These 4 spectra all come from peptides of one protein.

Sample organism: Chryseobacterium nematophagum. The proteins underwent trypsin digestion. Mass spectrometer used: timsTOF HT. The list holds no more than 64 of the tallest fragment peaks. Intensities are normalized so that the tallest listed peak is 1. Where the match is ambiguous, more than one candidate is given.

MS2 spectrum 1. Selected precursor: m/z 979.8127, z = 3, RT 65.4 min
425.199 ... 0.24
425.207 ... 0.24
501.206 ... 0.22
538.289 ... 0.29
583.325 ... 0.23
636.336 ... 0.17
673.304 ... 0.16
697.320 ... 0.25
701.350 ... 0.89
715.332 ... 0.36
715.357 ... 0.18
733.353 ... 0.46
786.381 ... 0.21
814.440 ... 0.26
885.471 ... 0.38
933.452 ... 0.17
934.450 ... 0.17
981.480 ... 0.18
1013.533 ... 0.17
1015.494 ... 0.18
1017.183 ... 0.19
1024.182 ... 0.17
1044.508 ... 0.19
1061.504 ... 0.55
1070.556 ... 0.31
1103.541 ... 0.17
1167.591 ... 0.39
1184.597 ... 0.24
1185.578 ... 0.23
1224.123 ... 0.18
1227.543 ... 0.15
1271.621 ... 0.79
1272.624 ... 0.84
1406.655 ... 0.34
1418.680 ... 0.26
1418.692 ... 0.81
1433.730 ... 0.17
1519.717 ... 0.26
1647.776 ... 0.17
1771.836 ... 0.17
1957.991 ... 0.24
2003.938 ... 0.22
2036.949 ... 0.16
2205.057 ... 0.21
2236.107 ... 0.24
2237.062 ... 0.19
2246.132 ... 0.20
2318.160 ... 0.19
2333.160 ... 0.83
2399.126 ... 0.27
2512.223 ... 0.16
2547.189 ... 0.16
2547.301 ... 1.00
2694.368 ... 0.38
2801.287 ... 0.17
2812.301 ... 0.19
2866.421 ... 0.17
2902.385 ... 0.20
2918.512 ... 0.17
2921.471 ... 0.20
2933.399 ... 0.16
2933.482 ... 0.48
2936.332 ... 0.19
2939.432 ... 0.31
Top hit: EAGNFTISLEGTEGLFSNGQAIYLYDK
Confidence: 0.99
Annotation: y3 = 425.20 | b5-H2O = 501.21 | y4 = 538.29 | y5 = 701.35 | b7-H2O = 715.33 | b7 = 733.35 | y14-NH3^2+ = 786.38 | y6 = 814.44 | y7 = 885.47 | b9 = 933.45 | b9 13C = 934.45 | y8 = 1013.53 | b10-H2O = 1044.51 | y9 = 1070.56 | y10-NH3 = 1167.59 | y10 = 1184.60 | y11 = 1271.62 | y11 13C = 1272.62 | b14 = 1406.66 | y12 = 1418.69 | b15 = 1519.72 | y20 = 2205.06 | b22 = 2237.06 | y21 = 2318.16

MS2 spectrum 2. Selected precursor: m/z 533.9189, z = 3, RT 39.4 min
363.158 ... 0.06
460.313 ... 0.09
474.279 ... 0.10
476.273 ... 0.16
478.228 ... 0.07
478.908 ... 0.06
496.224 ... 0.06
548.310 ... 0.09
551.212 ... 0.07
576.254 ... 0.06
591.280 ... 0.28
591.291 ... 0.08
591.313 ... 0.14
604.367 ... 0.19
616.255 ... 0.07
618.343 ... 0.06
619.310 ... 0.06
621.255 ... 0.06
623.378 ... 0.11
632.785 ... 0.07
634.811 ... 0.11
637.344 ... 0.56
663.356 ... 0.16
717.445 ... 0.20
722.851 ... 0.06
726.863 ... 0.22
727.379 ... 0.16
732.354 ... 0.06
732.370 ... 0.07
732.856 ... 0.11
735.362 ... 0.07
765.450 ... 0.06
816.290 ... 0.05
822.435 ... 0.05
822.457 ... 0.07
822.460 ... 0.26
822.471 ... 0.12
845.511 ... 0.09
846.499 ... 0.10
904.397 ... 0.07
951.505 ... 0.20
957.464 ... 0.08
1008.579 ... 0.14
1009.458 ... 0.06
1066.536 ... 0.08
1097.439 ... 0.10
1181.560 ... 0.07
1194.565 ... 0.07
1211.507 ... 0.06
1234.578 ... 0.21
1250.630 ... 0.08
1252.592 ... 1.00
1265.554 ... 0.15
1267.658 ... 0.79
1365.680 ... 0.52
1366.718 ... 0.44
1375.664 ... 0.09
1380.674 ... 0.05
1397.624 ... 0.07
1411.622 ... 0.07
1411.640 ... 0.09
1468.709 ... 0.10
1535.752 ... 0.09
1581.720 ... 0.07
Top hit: M[+15.9949]SLADDEGKYWLR
Confidence: 0.99
Annotation: y3 = 474.28 | EGKY internal = 478.23 | y9^2+ = 591.28 | y4 = 637.34 | y12^2+ = 726.86 | y5 = 765.45 | y6 = 822.46 | y7 = 951.51 | y8 = 1066.54 | y9 = 1181.56 | y10-H2O = 1234.58 | y10 = 1252.59 | y11 = 1365.68

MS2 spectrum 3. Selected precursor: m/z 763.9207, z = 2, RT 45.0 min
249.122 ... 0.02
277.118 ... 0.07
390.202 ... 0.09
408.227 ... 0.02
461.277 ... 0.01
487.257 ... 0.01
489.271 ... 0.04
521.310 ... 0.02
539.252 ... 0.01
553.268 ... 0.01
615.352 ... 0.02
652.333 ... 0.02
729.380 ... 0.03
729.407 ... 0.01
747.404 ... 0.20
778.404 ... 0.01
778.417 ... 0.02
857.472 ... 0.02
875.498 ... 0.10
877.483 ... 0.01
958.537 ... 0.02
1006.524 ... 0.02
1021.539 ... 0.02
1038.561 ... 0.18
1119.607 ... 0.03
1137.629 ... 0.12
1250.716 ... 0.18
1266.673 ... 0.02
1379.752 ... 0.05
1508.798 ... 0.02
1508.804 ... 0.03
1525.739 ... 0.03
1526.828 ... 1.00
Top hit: FEIVYKPELFNK
Confidence: 0.99
Annotation: a2 = 249.12 | b2 = 277.12 | b3 = 390.20 | y3 = 408.23 | a4 = 461.28 | PELF internal = 487.26 | b4 = 489.27 | y4 = 521.31 | b5 = 652.33 | y6 = 747.40 | y7 = 875.50 | b7 = 877.48 | b8 = 1006.52 | y8-NH3 = 1021.54 | y8 = 1038.56 | b9 = 1119.61 | y9 = 1137.63 | y10 = 1250.72 | b10 = 1266.67 | y11 = 1379.75 | precursor = 1526.83

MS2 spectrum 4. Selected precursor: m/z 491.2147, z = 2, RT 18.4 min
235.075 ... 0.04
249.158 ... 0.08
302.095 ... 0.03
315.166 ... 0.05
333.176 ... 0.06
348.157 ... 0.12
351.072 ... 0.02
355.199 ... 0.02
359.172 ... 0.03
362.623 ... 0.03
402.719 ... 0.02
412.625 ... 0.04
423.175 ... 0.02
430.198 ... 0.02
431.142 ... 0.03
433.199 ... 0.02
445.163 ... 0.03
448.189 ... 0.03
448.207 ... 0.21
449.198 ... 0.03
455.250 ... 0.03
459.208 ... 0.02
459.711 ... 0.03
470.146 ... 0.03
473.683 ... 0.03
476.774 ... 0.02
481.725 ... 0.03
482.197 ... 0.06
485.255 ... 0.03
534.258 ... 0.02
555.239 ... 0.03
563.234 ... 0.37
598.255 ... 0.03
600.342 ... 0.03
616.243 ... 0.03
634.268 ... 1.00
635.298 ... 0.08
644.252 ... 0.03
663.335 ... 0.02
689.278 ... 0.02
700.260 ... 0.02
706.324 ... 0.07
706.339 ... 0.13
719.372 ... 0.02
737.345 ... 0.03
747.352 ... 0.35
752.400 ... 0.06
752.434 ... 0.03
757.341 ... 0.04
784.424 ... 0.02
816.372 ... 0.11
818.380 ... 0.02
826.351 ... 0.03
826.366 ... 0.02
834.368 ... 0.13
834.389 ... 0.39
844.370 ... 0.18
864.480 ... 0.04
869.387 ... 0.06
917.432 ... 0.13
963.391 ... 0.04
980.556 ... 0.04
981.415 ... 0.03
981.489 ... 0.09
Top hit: M[+15.9949]SLADDEGK
Confidence: 0.99
Annotation: b2 = 235.08 | y3-H2O = 315.17 | y3 = 333.18 | b3 = 348.16 | b4-CH4SO = 355.20 | y4-H2O = 430.20 | ADDE internal = 431.14 | y4 = 448.21 | y5 = 563.23 | y6 = 634.27 | y7 = 747.35 | y8-H2O = 816.37 | y8 = 834.39 | precursor = 981.42

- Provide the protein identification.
  T9SS C-terminal target domain-containing protein (D1632_04965, A0A3M7LFJ5).

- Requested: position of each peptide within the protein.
  MSLADDEGK (582-590), MSLADDEGKYWLR (582-594), EAGNFTISLEGTEGLFSNGQAIYLYDK (664-690), FEIVYKPELFNK (716-727).

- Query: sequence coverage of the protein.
  6% of the sequence (52 out of 806 residues).